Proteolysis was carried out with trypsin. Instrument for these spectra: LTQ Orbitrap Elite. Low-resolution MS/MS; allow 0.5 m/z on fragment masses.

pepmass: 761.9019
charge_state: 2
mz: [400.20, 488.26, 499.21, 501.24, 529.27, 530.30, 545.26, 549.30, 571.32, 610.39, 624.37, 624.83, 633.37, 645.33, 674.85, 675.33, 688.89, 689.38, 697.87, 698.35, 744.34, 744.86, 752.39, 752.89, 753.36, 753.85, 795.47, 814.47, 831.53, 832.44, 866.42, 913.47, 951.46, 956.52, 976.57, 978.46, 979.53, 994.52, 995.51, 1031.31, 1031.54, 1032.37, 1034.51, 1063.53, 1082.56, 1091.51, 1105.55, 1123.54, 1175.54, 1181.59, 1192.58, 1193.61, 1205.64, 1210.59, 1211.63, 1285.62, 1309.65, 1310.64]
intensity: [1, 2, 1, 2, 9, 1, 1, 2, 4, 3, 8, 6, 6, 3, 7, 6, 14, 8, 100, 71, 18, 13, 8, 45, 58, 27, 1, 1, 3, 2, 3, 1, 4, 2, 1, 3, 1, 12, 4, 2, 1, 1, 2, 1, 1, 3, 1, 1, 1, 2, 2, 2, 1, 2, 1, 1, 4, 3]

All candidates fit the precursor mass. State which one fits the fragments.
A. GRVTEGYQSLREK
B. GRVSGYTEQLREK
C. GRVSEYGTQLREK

Answer: C
b and y ions that find a matching peak: 7 for A, 9 for B and 12 for C.

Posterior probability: 0.99
Identified fragments:
y7	831.53
y8	994.52
y10	1210.59
y11	1309.65
b5	529.27
b9	978.46
b10	1091.51
b11^2+	624.37
b12^2+	688.89
y10-H2O	1192.58
b6-NH3	675.33
precursor-H2O^2+	753.36
b5 isotope	530.30
b9 isotope	979.53
y8 isotope	995.51
y10 isotope	1211.63
y11 isotope	1310.64